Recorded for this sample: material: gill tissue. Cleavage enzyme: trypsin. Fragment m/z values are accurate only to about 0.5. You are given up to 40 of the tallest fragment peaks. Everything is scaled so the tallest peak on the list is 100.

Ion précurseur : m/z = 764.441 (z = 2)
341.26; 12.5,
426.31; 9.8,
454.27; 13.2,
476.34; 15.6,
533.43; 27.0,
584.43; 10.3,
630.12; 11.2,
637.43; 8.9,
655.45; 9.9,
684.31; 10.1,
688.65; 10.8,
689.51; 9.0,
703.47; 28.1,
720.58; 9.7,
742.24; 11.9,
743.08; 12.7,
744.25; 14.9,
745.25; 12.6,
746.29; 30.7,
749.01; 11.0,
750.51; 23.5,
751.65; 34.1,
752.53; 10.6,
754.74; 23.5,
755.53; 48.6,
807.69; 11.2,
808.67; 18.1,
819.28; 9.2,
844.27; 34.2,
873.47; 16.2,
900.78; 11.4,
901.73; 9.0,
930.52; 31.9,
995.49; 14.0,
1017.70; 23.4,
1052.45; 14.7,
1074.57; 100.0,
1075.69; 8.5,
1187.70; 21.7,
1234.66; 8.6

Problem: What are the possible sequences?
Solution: {"IGVAIGSGIGGLGSIEK": "high, 99%"}

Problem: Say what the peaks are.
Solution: 476.34 y4; 533.43 y5; 703.47 y7; 873.47 y9; 930.52 y10; 1017.70 y11; 1074.57 y12; 1187.70 y13; 630.12 y14 2+; 341.26 b4; 454.27 b5; 655.45 b8; 995.49 b12; 1052.45 b13; 637.43 b8-H2O; 750.51 b9-H2O; 1234.66 b15-H2O; 426.31 a5; 755.53 precursor-H2O 2+; 1075.69 y12 isotope

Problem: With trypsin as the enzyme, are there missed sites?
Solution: Zero missed sites.

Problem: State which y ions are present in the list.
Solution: y4, y5, y7, y9, y10, y11, y12, y13 and y14.

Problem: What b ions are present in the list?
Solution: b4, b5, b8, b12 and b13.